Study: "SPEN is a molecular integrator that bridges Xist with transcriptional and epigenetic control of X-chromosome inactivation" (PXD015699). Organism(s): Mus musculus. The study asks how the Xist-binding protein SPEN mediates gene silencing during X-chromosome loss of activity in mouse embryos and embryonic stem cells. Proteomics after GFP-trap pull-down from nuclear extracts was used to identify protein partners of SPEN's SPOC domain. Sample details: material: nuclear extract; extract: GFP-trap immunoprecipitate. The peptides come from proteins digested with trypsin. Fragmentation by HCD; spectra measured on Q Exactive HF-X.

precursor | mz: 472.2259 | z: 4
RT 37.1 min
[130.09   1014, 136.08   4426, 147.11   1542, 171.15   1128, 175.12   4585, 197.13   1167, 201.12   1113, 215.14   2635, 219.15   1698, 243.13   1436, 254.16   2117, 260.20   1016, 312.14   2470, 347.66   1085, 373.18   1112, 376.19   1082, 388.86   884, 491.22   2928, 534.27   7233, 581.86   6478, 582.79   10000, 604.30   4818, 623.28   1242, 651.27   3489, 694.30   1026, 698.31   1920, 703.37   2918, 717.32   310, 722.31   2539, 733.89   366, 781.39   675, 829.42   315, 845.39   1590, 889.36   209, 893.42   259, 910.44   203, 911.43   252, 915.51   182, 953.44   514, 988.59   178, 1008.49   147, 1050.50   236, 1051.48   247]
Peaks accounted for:
m/z 175.12: y1
m/z 717.32: y5
m/z 534.27: y8^2
m/z 582.79: y9^2
m/z 388.86: y9^3
m/z 373.18: b3
m/z 651.27: b5
m/z 722.31: b6
m/z 953.44: y7-NH3
m/z 1050.50: y8-NH3
m/z 623.28: a5
m/z 254.16: internal PR
m/z 136.08: immonium Y
Call: DTRDYAPPPRDYTYR (high)
Theoretical neutral mass: 1884.8755 Da; Error: -0.5 ppm; Explained intensity: 48%; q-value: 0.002; Observed mass: 1884.874 Da; Order not fixed by the main ion series: D1-R3, D4-Y5, P8-R10, D11-Y14